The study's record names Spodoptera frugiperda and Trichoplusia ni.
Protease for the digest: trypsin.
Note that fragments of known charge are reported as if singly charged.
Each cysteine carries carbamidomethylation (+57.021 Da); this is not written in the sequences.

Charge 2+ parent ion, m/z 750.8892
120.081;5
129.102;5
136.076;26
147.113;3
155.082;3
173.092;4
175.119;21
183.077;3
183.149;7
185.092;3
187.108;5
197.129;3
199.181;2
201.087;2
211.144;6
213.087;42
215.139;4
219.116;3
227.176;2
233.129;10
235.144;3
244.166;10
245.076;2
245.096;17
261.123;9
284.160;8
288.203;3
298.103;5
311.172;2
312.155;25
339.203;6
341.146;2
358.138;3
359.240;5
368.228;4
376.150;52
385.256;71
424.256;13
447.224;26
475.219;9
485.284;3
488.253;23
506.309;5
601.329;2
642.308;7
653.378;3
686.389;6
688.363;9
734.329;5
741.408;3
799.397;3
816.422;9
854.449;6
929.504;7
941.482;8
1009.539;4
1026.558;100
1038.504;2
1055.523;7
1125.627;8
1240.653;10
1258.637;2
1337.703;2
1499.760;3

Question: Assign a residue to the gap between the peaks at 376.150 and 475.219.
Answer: gap=99.069; residue=valine (V); residue mass=99.068

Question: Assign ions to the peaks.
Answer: {"175.119": "y_1", "288.203": "y_2", "385.256": "y_3", "601.329": "y_5", "688.363": "y_6", "816.422": "y_7", "929.504": "y_8", "1026.558": "y_9", "1125.627": "y_10", "1240.653": "y_11", "1337.703": "y_12", "261.123": "b_2", "376.150": "b_3", "475.219": "b_4", "368.228": "y_3-NH3", "799.397": "y_7-NH3", "1009.539": "y_9-NH3", "358.138": "b_3-H2O", "233.129": "a_2", "447.224": "a_4", "183.149": "internal PL-CO", "185.092": "internal PD-CO", "197.129": "internal VP", "211.144": "internal PL", "213.087": "internal PD", "312.155": "internal PDV", "339.203": "internal PLQ", "642.308": "internal PLQSTD", "136.076": "immonium Y"}

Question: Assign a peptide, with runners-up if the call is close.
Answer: YPDVPLQSTDPLR
Posterior probability: 99%

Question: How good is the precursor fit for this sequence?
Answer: Calc. m/z 750.8883, error +1.2 ppm.

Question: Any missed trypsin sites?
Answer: None were missed.

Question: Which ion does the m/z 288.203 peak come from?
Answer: mz=288.203; ion=y_2; description=the last 2 residues (LR), charge 1+

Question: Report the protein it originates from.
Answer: Glutathione S-transferase GST omega1 (SFRICE010915.2, A0A2H1WH63, Spodoptera frugiperda), residues 92 to 104.